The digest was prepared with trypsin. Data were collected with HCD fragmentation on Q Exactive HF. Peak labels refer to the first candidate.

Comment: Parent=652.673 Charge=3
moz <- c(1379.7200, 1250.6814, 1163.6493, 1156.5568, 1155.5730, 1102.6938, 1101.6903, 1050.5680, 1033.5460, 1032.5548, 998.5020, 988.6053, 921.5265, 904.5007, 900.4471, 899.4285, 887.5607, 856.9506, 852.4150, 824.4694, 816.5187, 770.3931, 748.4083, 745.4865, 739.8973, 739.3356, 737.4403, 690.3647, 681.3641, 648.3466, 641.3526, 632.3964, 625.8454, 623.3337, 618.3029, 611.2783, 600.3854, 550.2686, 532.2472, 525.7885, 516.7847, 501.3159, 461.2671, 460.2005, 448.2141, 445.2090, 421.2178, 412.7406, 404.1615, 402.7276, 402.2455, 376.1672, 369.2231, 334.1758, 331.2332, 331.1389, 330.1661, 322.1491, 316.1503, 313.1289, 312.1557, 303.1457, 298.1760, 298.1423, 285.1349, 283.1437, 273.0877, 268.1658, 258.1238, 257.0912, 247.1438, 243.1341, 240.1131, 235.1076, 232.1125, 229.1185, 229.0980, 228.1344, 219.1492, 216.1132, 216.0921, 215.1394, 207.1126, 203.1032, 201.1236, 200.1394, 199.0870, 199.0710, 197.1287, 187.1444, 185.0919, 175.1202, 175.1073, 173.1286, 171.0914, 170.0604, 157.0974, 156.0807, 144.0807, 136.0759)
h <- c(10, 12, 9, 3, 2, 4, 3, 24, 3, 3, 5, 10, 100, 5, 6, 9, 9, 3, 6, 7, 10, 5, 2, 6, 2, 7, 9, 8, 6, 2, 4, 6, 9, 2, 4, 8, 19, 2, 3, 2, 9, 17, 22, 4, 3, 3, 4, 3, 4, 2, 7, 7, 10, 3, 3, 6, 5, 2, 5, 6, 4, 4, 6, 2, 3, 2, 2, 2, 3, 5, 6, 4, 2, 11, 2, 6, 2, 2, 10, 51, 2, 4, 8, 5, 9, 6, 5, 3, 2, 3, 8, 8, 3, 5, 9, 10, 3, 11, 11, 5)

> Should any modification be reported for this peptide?
Yes: carbamidomethylation on the N-terminus.

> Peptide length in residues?
Residue count: 16.

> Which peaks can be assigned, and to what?
175.1202	y1 +R
402.2455	y3 +QV
501.3159	y4 +V
600.3854	y5 +V
737.4403	y6 +H
369.2231	y6^2
824.4694	y7 +S
412.7406	y7^2
921.5265	y8 +P
461.2671	y8^2
1050.5680	y9 +E
525.7885	y9^2
1163.6493	y10 +L
1250.6814	y11 +S
625.8454	y11^2
1379.7200	y12 +E
690.3647	y12^2
739.8973	y13^2 +V
856.9506	y15^2 +SF
331.1389	b2 +[Carbamidomethyl]-WS
904.5007	y8-NH3
1032.5548	y9-H2O
1033.5460	y9-NH3
516.7847	y9-H2O^2
681.3641	y12-H2O^2
313.1289	b2-H2O
460.2005	b3-H2O
216.1132	a1
303.1457	a2
157.0974	internal PS-CO
173.1286	internal SL-CO
185.0919	internal PS
200.1394	internal VQ-CO
201.1236	internal SL
207.1126	internal SF-CO
215.1394	internal LE-CO
219.1492	internal FV-CO
228.1344	internal VQ
229.1185	internal VE
235.1076	internal SF
243.1341	internal LE
247.1438	internal FV
312.1557	internal ESL-H2O
316.1503	internal VES
322.1491	internal PSH
330.1661	internal ESL
334.1758	internal SFV
421.2178	internal PSHV
648.3466	internal PSHVVQ

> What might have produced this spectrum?
1. [Carbamidomethyl]-WSFVESLEPSHVVQVR | probable, 90%

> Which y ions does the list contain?
y1, y3, y4, y5, y6, y7, y8, y9, y10, y11, y12, y13 and y15.